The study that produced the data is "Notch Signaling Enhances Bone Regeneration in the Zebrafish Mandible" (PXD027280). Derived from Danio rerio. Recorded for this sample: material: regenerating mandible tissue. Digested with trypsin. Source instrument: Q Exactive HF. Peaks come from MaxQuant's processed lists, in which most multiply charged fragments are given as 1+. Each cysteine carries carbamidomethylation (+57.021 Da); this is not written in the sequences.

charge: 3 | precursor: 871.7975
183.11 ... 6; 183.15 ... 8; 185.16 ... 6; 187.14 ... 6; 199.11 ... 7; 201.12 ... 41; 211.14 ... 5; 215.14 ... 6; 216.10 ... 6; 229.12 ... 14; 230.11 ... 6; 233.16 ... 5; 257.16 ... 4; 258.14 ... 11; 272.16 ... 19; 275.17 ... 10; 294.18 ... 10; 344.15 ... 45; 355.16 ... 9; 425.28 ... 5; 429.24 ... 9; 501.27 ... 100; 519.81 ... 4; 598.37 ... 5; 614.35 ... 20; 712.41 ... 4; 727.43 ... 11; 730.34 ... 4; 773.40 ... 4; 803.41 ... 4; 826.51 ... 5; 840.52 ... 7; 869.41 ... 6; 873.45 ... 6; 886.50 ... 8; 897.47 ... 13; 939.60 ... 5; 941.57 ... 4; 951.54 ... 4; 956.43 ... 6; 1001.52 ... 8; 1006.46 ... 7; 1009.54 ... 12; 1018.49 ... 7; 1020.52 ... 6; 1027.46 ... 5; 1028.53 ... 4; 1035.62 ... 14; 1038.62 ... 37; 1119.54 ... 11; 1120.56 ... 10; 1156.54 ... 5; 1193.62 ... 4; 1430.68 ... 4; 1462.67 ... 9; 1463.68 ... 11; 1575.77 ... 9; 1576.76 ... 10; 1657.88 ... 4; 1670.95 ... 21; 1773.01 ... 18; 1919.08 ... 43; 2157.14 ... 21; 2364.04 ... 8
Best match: LDDITNTLYHFELPTIIIPEQK [99%]
Molecular formula: C121H189N27O37
Explained intensity: 56%
Cleavages seen: 11 of 21
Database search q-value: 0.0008
Measured neutral mass: 2612.371 Da
Explained peaks:
int LP-CO	183.15
int IT-CO	187.14
int PT	199.11
a2	201.12
int LP	211.14
int IT	215.14
int TN	216.10
b2	229.12
y2-H2O	257.16
y2-NH3	258.14
y2	275.17
b3	344.15
int PEQ	355.16
int LPTI	425.28
y4	501.27
y9++	519.81
y5	614.35
y6	727.43
y7	840.52
b8-NH3	869.41
y8	941.57
y9	1038.62
b12	1462.67
b13	1575.77
b13 isotope	1576.76
y18	2157.14